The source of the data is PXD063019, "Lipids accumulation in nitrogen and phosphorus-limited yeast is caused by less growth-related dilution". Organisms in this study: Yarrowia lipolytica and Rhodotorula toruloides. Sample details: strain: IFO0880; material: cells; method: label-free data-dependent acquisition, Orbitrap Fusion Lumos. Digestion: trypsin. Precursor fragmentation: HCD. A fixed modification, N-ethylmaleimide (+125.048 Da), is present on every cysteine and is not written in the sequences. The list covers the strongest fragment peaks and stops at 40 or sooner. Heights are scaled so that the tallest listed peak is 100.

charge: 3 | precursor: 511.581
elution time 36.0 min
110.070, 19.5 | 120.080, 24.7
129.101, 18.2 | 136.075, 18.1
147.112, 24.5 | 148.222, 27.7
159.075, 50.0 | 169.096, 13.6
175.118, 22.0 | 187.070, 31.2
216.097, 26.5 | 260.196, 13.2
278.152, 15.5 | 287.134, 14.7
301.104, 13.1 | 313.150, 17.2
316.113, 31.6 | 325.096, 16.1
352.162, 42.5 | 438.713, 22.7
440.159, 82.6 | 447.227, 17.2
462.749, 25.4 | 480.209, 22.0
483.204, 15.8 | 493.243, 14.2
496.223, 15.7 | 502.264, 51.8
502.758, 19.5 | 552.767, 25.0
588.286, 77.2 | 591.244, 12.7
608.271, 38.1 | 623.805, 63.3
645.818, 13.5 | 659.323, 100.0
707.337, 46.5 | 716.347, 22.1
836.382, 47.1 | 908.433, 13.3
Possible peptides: {"TNAAALDLSDDDRR": "secure, 99%"}
Molecular formula: C60H101N21O26
Explained intensity: 37%
Cleavages seen: 8 of 13
Precursor neutral mass: 1531.721 Da
Peak annotations: y1 at 175.118 | b2 at 216.097 | b3 at 287.134 | y7++ at 438.713 | y8++ at 496.223 | y9++ at 552.767 | y10++ at 588.286 | y11++ at 623.805 | y12++ at 659.323 | y13-H2O++ at 707.337 | y13++ at 716.347